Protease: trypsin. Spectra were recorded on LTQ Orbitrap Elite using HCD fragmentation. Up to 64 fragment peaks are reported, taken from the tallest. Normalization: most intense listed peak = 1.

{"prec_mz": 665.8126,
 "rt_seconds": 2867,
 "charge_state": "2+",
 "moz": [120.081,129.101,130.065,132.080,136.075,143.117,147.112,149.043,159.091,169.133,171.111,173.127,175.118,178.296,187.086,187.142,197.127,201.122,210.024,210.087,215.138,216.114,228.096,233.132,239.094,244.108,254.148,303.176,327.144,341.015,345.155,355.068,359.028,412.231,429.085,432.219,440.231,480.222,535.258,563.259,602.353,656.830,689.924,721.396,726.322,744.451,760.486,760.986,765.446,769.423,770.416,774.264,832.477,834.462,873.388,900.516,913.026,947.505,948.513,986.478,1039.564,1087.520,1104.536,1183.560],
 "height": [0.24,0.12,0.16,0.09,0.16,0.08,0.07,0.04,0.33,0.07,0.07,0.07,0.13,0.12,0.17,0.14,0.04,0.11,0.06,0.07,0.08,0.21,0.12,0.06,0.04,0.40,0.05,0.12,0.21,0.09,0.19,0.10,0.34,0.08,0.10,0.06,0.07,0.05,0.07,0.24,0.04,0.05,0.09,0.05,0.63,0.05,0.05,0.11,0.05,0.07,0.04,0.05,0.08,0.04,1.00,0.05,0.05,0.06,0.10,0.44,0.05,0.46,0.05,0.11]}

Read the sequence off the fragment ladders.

Given a precursor m/z of 665.8126 and a charge of 2+, the neutral mass equals 1329.611 Da.

The y series is read from the C-terminus and starts from water plus a proton (19.018):
y1 175.118: +156.100 = R
y2 303.176: +128.058 = Q
y3 432.219: +129.043 = E
y4 563.259: +131.040 = M
y5 726.322: +163.063 = Y
y6 873.388: +147.066 = F
y7 986.478: +113.090 = L/I
y8 1087.520: +101.042 = T
Interval from the last y ion to the full peptide (MH+): 243.10 = a gap consistent with D + Q, or E + N, or G + W

Series: b; read from: N-terminus; start: a proton (1.007):
b2 244.108: +243.101 = a gap consistent with D + Q, or E + N, or G + W
b3 345.155: +101.047 = T

So far the sequence reads <gap 243.101>TLFYMEQR, with masses in place of the unread parts. Any L could be I.

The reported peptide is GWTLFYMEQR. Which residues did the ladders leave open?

243.101: GW, 243.101 by calculation
Peptide mass: 1329.618 Da (calculated).

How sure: 99%
Peak labels:
| m/z | ion |
|---|---|
| 175.118 | y1 |
| 303.176 | y2 |
| 432.219 | y3 |
| 563.259 | y4 |
| 726.322 | y5 |
| 873.388 | y6 |
| 986.478 | y7 |
| 1087.520 | y8 |
| 244.108 | b2 |
| 345.155 | b3 |
| 535.258 | y8-H2O++ |
| 327.144 | b3-H2O |
| 440.231 | b4-H2O |
| 216.114 | a2 |
| 187.142 | int. TL-CO |
| 197.127 | int. TL-H2O |
| 215.138 | int. TL |
| 120.081 | imm. F |
| 136.075 | imm. Y |
| 159.091 | imm. W |